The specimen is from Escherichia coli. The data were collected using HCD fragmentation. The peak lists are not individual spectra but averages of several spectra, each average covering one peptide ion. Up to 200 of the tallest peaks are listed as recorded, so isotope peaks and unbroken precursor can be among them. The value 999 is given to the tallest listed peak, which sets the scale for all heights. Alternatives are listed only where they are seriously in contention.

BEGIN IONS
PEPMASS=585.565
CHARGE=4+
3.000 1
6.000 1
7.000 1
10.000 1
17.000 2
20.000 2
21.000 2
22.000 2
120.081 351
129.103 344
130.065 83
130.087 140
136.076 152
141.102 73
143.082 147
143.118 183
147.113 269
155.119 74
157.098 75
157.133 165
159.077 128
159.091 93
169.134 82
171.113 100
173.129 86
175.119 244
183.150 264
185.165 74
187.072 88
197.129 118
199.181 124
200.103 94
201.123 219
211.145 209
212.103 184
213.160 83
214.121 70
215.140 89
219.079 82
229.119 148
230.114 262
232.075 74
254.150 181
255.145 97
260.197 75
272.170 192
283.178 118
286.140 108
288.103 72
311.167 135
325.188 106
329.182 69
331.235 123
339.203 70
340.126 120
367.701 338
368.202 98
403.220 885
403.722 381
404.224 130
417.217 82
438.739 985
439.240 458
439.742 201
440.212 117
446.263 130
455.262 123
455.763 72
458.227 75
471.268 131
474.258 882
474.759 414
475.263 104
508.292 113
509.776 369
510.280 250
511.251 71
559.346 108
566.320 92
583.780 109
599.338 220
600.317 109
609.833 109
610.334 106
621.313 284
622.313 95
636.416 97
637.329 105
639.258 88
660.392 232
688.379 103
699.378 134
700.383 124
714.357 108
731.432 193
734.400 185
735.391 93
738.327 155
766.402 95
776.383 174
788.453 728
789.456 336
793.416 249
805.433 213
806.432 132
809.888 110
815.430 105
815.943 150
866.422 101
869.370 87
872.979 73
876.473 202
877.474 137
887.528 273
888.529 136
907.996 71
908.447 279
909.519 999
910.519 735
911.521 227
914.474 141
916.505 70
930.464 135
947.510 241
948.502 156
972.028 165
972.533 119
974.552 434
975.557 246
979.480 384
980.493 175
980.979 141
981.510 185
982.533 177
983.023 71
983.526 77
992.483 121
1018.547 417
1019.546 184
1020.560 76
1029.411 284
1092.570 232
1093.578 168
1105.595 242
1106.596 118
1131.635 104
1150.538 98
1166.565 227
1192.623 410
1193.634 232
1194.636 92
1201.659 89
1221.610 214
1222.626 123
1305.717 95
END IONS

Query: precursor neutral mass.
Neutral mass: 2338.231 Da; formula: (m/z − 1.00728) × 4.

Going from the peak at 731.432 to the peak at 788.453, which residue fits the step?
gap=57.021; residue=glycine (G); residue mass=57.021

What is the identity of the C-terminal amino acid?
Lysine [K].

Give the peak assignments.
y1 = 147.113, y2 = 260.197, y3 = 331.235, y4 = 446.263, y5 = 559.346, y6 = 660.392, y7 = 731.432, y8 = 788.453, y9 = 887.528, y10 = 974.552, b6 = 621.313, b7 = 734.400, b7++ = 367.701, b8 = 805.433, b8++ = 403.220, b9 = 876.473, b9++ = 438.739, b10 = 947.510, b10++ = 474.258, b11 = 1018.547, b11++ = 509.776, b12 = 1131.635, b12++ = 566.320, b13++ = 609.833, y1-H2O = 129.103, y1-NH3 = 130.087, internal AA = 143.082, internal VG = 157.098, internal DA-CO = 159.077, internal LS-CO = 173.129, internal DA = 187.072, internal TL-H2O = 197.129, internal LS = 201.123, internal GAT-H2O = 212.103, internal AAA = 214.121, internal TL = 215.140, internal LD = 229.119, internal GAT = 230.114, internal VGAT = 329.182, b7++ 13C = 368.202, b8++ 13C = 403.722, b8++ 13C2 = 404.224, b9++ 13C = 439.240, b9++ 13C2 = 439.742, b10++ 13C = 474.759, b10++ 13C2 = 475.263, b11++ 13C = 510.280, b13++ 13C = 610.334, b6 13C = 622.313, b7 13C = 735.391, y8 13C = 789.456, b8 13C = 806.432, b9 13C = 877.474, y9 13C = 888.529, b10 13C = 948.502, y10 13C = 975.557, b11 13C = 1019.546, b11 13C2 = 1020.560

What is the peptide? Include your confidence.
HNIANALAAAALSM[+15.9949]SVGATLDAIK [0.99]

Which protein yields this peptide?
UDP-N-acetylmuramoyl-tripeptide--D-alanyl-D-alanine ligase (murF, P11880), residues 281 to 304.